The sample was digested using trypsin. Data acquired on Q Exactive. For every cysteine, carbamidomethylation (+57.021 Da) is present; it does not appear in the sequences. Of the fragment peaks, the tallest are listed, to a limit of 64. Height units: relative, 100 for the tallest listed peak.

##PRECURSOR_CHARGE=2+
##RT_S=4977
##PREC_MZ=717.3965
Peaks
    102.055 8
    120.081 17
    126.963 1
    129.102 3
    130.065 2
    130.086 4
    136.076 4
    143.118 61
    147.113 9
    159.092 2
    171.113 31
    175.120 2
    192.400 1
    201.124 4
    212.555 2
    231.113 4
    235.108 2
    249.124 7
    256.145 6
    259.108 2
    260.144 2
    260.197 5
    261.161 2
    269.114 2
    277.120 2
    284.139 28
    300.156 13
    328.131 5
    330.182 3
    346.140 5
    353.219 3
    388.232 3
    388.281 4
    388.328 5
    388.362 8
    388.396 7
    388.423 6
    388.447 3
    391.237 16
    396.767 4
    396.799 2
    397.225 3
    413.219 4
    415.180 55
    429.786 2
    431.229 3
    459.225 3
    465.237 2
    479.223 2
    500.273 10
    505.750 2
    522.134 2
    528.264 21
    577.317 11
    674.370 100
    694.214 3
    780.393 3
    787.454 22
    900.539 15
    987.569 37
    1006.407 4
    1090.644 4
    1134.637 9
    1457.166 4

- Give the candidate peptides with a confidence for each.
  GIEFSLLPWMIK (firm)

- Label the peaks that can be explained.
  102.055 [E immonium], 120.081 [F immonium], 129.102 [y1-H2O], 130.086 [y1-NH3], 143.118 [a2], 147.113 [y1], 159.092 [W immonium], 171.113 [b2], 201.124 [int. SL], 235.108 [int. FS], 249.124 [int. EF-CO], 256.145 [int. PW-CO], 259.108 [int. EF-H2O], 260.197 [y2], 277.120 [int. EF], 284.139 [int. PW], 300.156 [b3], 391.237 [y3], 397.225 [int. LPW], 415.180 [int. PWM], 528.264 [int. LPWM], 577.317 [y4], 674.370 [y5], 787.454 [y6], 900.539 [y7], 987.569 [y8], 1134.637 [y9]

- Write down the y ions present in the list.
  y1, y2, y3, y4, y5, y6, y7, y8 and y9.

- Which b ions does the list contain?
  b2 and b3.

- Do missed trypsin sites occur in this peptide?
  None.